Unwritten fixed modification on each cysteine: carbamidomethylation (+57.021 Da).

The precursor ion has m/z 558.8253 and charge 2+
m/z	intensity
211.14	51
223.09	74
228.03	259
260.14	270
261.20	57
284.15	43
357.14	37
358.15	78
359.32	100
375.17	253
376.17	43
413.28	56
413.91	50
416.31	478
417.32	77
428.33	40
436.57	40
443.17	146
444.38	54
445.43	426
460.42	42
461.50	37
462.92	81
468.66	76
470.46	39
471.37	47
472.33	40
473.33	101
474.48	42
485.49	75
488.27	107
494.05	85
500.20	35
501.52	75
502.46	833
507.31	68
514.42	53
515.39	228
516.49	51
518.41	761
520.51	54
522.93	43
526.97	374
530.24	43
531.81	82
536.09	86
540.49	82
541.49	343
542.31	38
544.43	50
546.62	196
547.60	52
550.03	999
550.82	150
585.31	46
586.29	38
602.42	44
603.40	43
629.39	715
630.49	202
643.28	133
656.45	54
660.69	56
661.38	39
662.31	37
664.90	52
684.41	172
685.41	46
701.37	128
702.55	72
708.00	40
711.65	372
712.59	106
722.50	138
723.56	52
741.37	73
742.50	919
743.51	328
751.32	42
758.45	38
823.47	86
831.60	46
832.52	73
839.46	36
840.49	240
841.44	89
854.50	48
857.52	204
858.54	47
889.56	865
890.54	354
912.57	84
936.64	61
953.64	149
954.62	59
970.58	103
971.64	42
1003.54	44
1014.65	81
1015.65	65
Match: LNM[+15.9949]LNVGVIK
Reliability: 0.99
Mods: oxidation on M3 | Theoretical neutral mass: 1115.6373 Da | Precursor mass error: -1.1 ppm | Intensity explained: 61% | Bond coverage: 9 of 9 | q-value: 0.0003 | Taxon: Bacillus subtilis | Neutral mass: 1115.636 Da | Residues the ladder does not order: none
Ions assigned: [(260.14, "y2"), (359.32, "y3"), (416.31, "y4"), (515.39, "y5"), (629.39, "y6"), (742.50, "y7"), (889.56, "y8"), (445.43, "y8^2"), (1003.54, "y9"), (502.46, "y9^2"), (228.03, "b2"), (375.17, "b3"), (488.27, "b4"), (602.42, "b5"), (701.37, "b6"), (758.45, "b7"), (857.52, "b8"), (970.58, "b9"), (211.14, "b2-NH3"), (357.14, "b3-H2O"), (358.15, "b3-NH3"), (585.31, "b5-NH3"), (684.41, "b6-NH3"), (741.37, "b7-NH3"), (839.46, "b8-H2O"), (840.49, "b8-NH3"), (550.03, "p-H2O^2"), (376.17, "b3 isotope"), (417.32, "y4 isotope"), (516.49, "y5 isotope"), (630.49, "y6 isotope"), (685.41, "b6-NH3 isotope"), (702.55, "b6 isotope"), (743.51, "y7 isotope"), (841.44, "b8-NH3 isotope"), (858.54, "b8 isotope"), (890.54, "y8 isotope"), (971.64, "b9 isotope")]

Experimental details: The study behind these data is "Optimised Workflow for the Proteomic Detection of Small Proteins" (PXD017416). In terms of species, the sample is from Bacillus subtilis subsp. subtilis str. 168. The sample: strain: 168 trp+; material: cells (intracellular proteins); extract: Lys-C digest; method: LTQ Orbitrap Elite, CID. Fragmented using CID. Fragment masses are of low resolution, good to about 0.5 m/z.